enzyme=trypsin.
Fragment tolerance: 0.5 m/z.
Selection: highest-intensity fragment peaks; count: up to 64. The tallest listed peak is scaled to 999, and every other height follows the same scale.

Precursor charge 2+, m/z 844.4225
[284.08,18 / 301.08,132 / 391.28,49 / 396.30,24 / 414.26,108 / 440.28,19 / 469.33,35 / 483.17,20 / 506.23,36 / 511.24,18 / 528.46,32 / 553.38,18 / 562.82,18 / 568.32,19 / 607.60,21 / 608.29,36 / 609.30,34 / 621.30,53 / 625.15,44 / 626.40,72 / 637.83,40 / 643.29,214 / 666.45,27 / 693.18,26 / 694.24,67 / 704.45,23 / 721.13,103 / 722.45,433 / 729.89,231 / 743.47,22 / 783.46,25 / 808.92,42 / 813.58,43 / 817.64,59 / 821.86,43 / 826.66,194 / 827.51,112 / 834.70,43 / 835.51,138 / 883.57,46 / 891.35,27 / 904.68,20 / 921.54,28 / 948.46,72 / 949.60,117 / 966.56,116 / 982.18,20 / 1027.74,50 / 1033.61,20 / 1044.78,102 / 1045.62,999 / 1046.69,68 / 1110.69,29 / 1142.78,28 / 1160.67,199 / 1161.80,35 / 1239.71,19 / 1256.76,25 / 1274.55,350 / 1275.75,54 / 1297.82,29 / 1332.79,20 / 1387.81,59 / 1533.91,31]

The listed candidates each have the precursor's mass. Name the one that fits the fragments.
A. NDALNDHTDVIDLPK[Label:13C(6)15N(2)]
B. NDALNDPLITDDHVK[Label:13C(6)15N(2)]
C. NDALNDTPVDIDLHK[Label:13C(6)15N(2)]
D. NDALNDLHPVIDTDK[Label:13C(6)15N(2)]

NDALNDPLITDDHVK[Label:13C(6)15N(2)], option B. Matching b and y ions: 12 for A, 20 for B, 12 for C and 12 for D.

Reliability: almost certain, 99%
Explained peaks: y3 (391.28), y4 (506.23), y5 (621.30), y6 (722.45), y9 (1045.62), y10 (1160.67), y11 (1274.55), y11^2 (637.83), y12 (1387.81), y13^2 (729.89), b3 (301.08), b4 (414.26), b6 (643.29), b9 (966.56), y6-H2O (704.45), y9-H2O (1027.74), y11-H2O (1256.76), y13-H2O^2 (721.13), b3-NH3 (284.08), b4-H2O (396.30), b5-NH3 (511.24), b6-H2O (625.15), b6-NH3 (626.40), b9-NH3 (949.60), y9 M+1 (1046.69), y10 M+1 (1161.80), y11 M+1 (1275.75)